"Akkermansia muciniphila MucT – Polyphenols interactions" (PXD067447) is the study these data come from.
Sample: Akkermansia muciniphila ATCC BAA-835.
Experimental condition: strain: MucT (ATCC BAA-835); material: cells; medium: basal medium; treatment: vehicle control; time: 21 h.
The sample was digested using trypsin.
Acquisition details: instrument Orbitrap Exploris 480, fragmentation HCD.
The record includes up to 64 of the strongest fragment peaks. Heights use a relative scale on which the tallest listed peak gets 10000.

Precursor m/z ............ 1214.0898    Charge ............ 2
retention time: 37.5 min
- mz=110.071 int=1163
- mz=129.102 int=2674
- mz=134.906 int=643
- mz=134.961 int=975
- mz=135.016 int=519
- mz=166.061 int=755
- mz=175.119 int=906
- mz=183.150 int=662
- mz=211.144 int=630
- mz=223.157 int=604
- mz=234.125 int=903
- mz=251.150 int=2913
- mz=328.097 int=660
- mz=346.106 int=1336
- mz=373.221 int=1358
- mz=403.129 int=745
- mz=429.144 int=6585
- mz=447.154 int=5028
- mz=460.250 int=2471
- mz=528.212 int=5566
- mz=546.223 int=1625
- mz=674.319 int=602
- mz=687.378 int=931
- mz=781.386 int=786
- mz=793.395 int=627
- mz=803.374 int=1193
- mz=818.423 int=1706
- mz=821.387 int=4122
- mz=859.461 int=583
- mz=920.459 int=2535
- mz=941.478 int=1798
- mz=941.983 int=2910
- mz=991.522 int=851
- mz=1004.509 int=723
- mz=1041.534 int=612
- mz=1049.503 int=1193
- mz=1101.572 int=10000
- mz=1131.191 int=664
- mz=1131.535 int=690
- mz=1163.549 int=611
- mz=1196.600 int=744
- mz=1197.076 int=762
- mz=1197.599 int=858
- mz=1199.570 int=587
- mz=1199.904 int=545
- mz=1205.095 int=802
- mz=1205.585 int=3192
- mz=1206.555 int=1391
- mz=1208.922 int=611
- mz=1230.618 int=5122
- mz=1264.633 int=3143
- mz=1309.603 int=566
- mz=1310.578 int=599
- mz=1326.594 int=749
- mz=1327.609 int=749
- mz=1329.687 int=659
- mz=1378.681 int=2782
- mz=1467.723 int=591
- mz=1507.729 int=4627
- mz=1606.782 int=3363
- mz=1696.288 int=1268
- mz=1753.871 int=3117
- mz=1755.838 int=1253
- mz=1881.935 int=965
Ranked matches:
#1 [Delta:H(2)C(2)]-CSETVKFVENYPSVMNISPTR (high)
PTMs: an acetaldehyde adduct on the N-terminus
Theoretical neutral mass: 2426.1610 Da
Precursor error: +1.7 ppm
Explained intensity: 71%
Cleavages seen: 15 of 20
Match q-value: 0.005
Protein: Tetratricopeptide TPR_2 repeat protein (Amuc_0544, B2UP12)
Protein positions: 217-237
Protein's organism: Akkermansia muciniphila
Residues the ladder does not order: C1-E3, S13-V14, N16-I17, P19-T20
Identified fragments: 175.119: y(1), 328.097: b(3)-H2O, 346.106: b(3), 373.221: y(3), 429.144: b(4)-H2O, 447.154: b(4), 460.250: y(4), 528.212: b(5)-H2O, 546.223: b(5), 674.319: b(6), 687.378: y(6), 793.395: a(7), 803.374: b(7)-H2O, 818.423: y(7), 821.387: b(7), 920.459: b(8), 941.478: y(16) 2+, 941.983: y(16) 2+ 13C, 1004.509: y(9), 1041.534: y(18) 2+, 1049.503: b(9), 1101.572: y(10), 1163.549: b(10), 1205.095: parent-H2O 2+, 1205.585: parent-NH3 2+, 1264.633: y(11), 1326.594: b(11), 1327.609: b(11) 13C, 1378.681: y(12), 1507.729: y(13), 1606.782: y(14), 1753.871: y(15), 1881.935: y(16)